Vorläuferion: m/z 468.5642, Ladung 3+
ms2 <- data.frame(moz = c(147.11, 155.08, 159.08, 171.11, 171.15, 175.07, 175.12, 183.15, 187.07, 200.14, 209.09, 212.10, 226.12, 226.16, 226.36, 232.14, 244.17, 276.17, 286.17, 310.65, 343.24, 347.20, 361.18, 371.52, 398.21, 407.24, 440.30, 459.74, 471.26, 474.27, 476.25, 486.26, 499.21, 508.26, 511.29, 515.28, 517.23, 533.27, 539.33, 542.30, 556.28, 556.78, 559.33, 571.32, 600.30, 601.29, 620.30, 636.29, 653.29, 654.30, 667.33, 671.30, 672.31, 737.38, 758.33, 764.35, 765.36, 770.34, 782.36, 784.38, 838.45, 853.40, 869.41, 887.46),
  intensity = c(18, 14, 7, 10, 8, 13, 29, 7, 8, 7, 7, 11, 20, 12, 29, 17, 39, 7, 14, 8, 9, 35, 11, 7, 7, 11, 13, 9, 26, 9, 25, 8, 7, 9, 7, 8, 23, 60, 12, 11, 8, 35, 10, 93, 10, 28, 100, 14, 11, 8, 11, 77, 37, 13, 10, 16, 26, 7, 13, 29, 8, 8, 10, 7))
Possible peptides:
- DSAKDPGISGEATR: almost certain
Chemical formula: C56H94N18O24
Error: +1.4 ppm
Bonds covered: 8 of 13
From protein: Serine/threonine-protein kinase MRCK gamma (CDC42BPG, Q6DT37)
Location: 824-837
Species: Homo sapiens
Measured neutral mass: 1402.671 Da
Order not fixed by the main ion series: D1-D5, P6-G7
Peak identities:
ion	m/z
int(PG)	155.08
int(SA)	159.08
int(GI)	171.11
a2	175.07
y1	175.12
int(GE)	187.07
int(AK)	200.14
y2	276.17
y6(2+)	310.65
y3	347.20
int(KDPG)	398.21
y4	476.25
b5-H2O	499.21
b5	517.23
y5	533.27
y11-H2O(2+)	556.78
y6	620.30
b7-H2O	653.29
b7	671.30
b8	784.38
y9	887.46

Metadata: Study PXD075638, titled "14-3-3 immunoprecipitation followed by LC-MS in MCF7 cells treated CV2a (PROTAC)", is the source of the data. The origin of the sample is Homo sapiens. The sample: strain: MCF7; material: cells; extract: pan-14-3-3 immunoprecipitation. The digesting enzyme was trypsin. Spectra from Orbitrap Exploris 480, fragmentation method HCD.